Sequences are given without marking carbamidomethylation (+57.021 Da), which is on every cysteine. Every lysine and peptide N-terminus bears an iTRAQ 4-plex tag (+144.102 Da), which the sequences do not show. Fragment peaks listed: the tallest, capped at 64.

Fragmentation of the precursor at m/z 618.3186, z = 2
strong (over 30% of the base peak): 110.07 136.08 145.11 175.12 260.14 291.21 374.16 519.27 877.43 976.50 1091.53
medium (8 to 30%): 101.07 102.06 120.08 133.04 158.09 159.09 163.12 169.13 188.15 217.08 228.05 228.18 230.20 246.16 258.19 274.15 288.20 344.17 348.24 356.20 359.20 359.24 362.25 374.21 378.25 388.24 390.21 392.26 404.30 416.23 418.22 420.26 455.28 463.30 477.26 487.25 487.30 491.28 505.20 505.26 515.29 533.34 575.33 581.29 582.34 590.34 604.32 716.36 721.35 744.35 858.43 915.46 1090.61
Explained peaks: 175.12: y1 +R, 721.35: y5, 877.43: y7 +GV, 976.50: y8 +V, 260.14: b1 +D, 359.20: b2 +V, 416.23: b3 +G, 515.29: b4 +V, 158.09: y1-NH3, 344.17: y2-NH3, 133.04: Imm-C(cam), 159.09: Imm-W, 145.11: whole tag
ID: DVGVCLSWR, probability 99%
Molecular formula: C51[13C]3H86N15[15N]O15S
Theoretical neutral mass: 1234.6250 Da
Intensity explained: 28%
Cleavages seen: 5 of 8
Source protein: Mucin-2 (Muc5b, E9Q5I3)
Taxon: Mus musculus
Neutral mass: 1234.623 Da

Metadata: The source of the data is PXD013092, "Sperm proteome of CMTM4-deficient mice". Source organism: Mus musculus. Digestion was done with trypsin. Tandem mass spectra were obtained on Q Exactive.